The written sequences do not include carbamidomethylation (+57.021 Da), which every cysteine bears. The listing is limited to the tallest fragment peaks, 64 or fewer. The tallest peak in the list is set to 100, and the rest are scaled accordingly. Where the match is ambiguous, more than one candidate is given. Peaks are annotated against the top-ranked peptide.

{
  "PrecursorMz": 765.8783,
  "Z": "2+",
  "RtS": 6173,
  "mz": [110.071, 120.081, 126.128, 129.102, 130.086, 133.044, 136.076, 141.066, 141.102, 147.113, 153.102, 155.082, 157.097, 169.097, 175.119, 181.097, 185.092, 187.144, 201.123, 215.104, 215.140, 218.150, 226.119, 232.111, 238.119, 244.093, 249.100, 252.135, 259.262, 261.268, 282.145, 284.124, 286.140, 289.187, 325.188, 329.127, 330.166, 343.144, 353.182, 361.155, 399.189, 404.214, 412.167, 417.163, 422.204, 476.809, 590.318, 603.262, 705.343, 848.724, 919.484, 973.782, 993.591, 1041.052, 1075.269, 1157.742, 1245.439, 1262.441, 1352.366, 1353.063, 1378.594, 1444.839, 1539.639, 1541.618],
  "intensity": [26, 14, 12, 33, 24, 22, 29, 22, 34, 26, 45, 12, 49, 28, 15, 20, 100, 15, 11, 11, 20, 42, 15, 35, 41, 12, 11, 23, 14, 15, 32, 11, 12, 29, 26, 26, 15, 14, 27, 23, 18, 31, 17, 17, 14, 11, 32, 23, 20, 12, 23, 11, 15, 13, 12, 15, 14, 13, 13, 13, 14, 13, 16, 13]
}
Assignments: y1 147.113; y2 218.150; y3 289.187; y4 404.214; y6 590.318; y7 705.343; b2 185.092; b3 282.145; b4 353.182; y1-H2O 129.102; y1-NH3 130.086; y2-NH3 201.123; a2 157.097; a4 325.188; internal GPA 226.119; internal VDA 286.140; internal PAC 329.127; internal TLD 330.166; internal CVT-H2O 343.144; internal CVT 361.155; internal DSVD 417.163; immonium C(cam) 133.044
Peptide: (+26)-TGPACVTLDSVDAAK
How sure: probable
Modifications: an acetaldehyde adduct on the N-terminus | Calculated monoisotopic mass: 1529.7396 Da | Error: +1.6 ppm | Share of listed intensity explained: 45% | Cleavages seen: 9 of 14 | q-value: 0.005 | Neutral mass: 1529.742 Da | Order not fixed by the main ion series: T1-G2, C5-L8, S10-V11

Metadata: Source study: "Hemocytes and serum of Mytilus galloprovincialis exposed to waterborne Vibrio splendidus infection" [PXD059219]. The biological material was derived from Mytilus galloprovincialis. Conditions of this sample: run type: fraction series; material: hemocytes; tmt mix: 5 control and 5 Vibrio splendidus infected pools; fraction: high pH fraction 1. The digest was prepared with trypsin. Tandem mass spectra were obtained on LTQ Orbitrap Elite.